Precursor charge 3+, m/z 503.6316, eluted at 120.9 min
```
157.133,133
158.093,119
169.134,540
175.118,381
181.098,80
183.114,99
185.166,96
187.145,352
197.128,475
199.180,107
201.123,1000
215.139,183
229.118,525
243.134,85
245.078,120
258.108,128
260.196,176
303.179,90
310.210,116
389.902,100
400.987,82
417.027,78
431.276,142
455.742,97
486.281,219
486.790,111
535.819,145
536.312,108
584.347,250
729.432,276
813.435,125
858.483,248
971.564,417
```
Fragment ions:
175.118,y1
303.179,y3
431.276,y4
729.432,y7
858.483,y8
971.564,y9
486.281,y9^2
535.819,y10^2
584.347,y11^2
389.902,y11^3
229.118,b2
158.093,y1-17
201.123,a2
169.134,internal-PV-28
197.128,internal-PV
215.139,internal-LE-28
243.134,internal-LE
258.108,internal-EQ
310.210,internal-LPV
ID: DLLPVLEQVAKAGR
Confidence: 0.99
Chemical formula: C67H117N19O20; Precursor error: +0.5 ppm; Bond coverage: 9 of 13; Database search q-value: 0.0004; Source protein: Chaperonin GroEL (groEL, Q1LQS4); Measured neutral mass: 1507.873 Da; Order taken from the database: D1-L2, Q8-A10, A12-G13

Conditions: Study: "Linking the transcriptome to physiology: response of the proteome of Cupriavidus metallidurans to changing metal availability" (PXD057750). Organism: Cupriavidus metallidurans CH34. The sample: medium: Tris-buffered mineral salt medium with sodium gluconate. The peptides result from digestion with trypsin. How were the spectra acquired? On Orbitrap Exploris 480, using HCD.